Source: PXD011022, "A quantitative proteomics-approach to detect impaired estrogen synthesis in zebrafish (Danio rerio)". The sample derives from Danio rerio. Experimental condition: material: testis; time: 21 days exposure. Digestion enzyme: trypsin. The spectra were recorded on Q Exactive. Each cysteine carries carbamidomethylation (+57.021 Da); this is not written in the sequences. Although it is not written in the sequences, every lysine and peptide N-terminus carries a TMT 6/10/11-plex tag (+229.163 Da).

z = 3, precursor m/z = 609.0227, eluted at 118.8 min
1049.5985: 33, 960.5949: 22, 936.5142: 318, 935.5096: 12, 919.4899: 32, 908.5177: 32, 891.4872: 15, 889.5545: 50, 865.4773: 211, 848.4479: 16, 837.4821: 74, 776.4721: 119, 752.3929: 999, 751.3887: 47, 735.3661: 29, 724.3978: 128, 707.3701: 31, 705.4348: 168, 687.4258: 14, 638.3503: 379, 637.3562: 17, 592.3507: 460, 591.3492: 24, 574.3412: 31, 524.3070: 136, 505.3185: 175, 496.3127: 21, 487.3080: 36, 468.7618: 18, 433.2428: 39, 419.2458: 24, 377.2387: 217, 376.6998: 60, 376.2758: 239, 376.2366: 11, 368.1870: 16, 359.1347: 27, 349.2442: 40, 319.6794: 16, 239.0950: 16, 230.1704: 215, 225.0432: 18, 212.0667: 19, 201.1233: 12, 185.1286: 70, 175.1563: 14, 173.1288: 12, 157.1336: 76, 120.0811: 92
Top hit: FFNNLALALSEK - 0.99
Precursor error: -4.8 ppm | Intensity explained: 91% | Cleavages seen: 11 of 11 | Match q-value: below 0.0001
Peak assignments:
1049.5985: 33 [b7], 960.5949: 22 [y7], 936.5142: 318 [b6], 935.5096: 12 [?], 919.4899: 32 [b6-NH3], 908.5177: 32 [a6], 891.4872: 15 [?], 889.5545: 50 [y6], 865.4773: 211 [b5], 848.4479: 16 [b5-NH3], 837.4821: 74 [a5], 776.4721: 119 [y5], 752.3929: 999 [b4], 751.3887: 47 [?], 735.3661: 29 [b4-NH3], 724.3978: 128 [a4], 707.3701: 31 [?], 705.4348: 168 [y4], 687.4258: 14 [y4-H2O], 638.3503: 379 [b3], 637.3562: 17 [?], 592.3507: 460 [y3], 591.3492: 24 [?], 574.3412: 31 [y3-H2O], 524.3070: 136 [b2], 505.3185: 175 [y2], 496.3127: 21 [a2], 487.3080: 36 [y2-H2O], 468.7618: 18 [?], 433.2428: 39 [?], 419.2458: 24 [?], 377.2387: 217 [b1], 376.6998: 60 [?], 376.2758: 239 [y1], 376.2366: 11 [?], 368.1870: 16 [?], 359.1347: 27 [?], 349.2442: 40 [a1], 319.6794: 16 [?], 239.0950: 16 [?], 230.1704: 215 [tag ion], 225.0432: 18 [?], 212.0667: 19 [?], 201.1233: 12 [internal LS], 185.1286: 70 [internal LA], 175.1563: 14 [?], 173.1288: 12 [internal LS-CO], 157.1336: 76 [internal LA-CO], 120.0811: 92 [Imm-F]